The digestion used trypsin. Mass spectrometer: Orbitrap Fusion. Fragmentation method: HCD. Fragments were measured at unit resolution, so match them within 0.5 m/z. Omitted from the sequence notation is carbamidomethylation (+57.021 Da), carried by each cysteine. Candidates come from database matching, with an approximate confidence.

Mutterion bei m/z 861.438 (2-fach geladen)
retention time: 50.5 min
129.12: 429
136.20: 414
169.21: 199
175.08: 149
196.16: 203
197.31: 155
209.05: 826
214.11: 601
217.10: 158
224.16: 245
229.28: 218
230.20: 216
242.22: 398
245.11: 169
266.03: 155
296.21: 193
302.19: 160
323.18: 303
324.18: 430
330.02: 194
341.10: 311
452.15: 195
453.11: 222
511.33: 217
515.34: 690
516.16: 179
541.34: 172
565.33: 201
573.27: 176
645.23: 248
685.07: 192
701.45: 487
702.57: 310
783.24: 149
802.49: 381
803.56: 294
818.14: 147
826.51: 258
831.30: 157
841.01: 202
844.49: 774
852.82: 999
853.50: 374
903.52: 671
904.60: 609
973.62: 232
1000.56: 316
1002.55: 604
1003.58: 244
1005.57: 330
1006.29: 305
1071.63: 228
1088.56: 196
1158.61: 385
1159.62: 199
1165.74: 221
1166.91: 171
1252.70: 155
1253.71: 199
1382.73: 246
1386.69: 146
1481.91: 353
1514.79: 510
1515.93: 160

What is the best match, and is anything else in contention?
QIVESYVTTGEPVGSR
Conf.: 99%

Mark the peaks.
136.20 immonium Y, 175.08 y1+, 214.11 a2+, 224.16 b2-H2O+, 242.22 b2+, 245.11 y2-NH3+, 302.19 y3-NH3+, 323.18 b3-H2O+, 324.18 b3-NH3+, 515.34 y5+, 516.16 y5+ 13C, 701.45 y7+, 802.49 y8+, 852.82 parent-H2O++, 903.52 y9+, 1002.55 y10+, 1165.74 y11+, 1166.91 y11+ 13C, 1252.70 y12+, 1386.69 b13-NH3+

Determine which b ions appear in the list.
b2.

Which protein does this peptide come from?
Heat-inducible transcription repressor HrcA (hrcA, A0A2N9AZ79), residues 33 to 48.

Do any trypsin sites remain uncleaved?
Zero.